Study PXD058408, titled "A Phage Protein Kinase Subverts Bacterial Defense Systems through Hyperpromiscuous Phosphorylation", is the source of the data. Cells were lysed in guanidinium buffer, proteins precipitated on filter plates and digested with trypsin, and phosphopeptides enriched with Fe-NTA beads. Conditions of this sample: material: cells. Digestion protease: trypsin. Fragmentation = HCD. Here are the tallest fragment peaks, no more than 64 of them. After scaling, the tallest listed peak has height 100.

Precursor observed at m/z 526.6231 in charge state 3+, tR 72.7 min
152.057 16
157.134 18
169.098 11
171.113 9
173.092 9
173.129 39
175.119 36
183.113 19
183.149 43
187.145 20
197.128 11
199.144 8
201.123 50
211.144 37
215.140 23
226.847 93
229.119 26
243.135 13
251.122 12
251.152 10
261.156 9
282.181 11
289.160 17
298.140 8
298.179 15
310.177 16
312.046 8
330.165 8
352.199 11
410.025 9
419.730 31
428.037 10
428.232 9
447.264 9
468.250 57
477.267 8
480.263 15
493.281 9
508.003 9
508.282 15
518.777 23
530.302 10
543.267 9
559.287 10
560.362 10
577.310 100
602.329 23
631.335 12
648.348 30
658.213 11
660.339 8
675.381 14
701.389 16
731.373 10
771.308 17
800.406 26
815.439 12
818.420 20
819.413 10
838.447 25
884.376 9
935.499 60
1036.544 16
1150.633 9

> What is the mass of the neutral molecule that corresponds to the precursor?
1576.847 Da = 3 × (m/z − 1.00728).

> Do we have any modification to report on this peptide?
No modification to report.

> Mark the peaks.
175.119 y1, 447.264 y4, 560.362 y5, 675.381 y6, 838.447 y7, 419.730 y7 2+, 935.499 y8, 468.250 y8 2+, 1036.544 y9, 518.777 y9 2+, 201.123 b2, 631.335 y11-NH3 2+, 731.373 y13-NH3 2+, 183.113 b2-H2O, 282.181 b3-H2O, 173.129 a2, 330.165 internal-TVE

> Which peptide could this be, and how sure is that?
VTVELTPYDLSKGR
ID confidence: very high, 99%

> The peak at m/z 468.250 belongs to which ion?
The peak at m/z 468.250 comes from y8 2+, that is, the last 8 residues (PYDLSKGR), charge 2+.

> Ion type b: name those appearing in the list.
b2.

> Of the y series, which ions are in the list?
y1, y4, y5, y6, y7, y8 and y9.

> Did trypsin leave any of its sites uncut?
It contains 1, located after K12.